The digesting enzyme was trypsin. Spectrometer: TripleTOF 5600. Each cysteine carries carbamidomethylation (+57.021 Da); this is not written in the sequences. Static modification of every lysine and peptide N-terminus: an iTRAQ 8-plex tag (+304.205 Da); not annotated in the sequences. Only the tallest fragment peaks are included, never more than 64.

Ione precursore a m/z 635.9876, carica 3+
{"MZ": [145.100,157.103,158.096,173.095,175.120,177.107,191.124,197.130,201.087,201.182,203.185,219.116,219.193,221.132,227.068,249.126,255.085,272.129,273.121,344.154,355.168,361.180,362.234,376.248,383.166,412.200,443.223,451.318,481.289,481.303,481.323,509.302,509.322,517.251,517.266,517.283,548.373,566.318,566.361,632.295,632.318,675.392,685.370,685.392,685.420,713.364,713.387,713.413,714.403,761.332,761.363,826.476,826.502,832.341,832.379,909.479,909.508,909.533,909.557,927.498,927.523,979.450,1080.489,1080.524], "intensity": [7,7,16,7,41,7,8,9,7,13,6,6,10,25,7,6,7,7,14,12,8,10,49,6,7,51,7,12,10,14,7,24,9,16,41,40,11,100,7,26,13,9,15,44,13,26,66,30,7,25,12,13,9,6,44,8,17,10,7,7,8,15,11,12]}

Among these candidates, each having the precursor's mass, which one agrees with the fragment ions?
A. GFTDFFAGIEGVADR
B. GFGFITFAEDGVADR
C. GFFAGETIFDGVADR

B. Matching the b and y ions to the spectrum gives 5 for A, 14 for B and 6 for C.

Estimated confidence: high, 99%
Identified fragments: y1 (175.120); y3 (361.180); y5 (517.266); y6 (632.295); y7 (761.332); y8 (832.379); y9 (979.450); y10 (1080.489); b1 (362.234); b2 (509.302); b3 (566.318); b4 (713.387); b5 (826.476); b6 (927.523); y2-NH3 (273.121); y3-NH3 (344.154); y4-NH3 (443.223); b6-H2O (909.508); a2 (481.303); a4 (685.392); AE internal (201.087)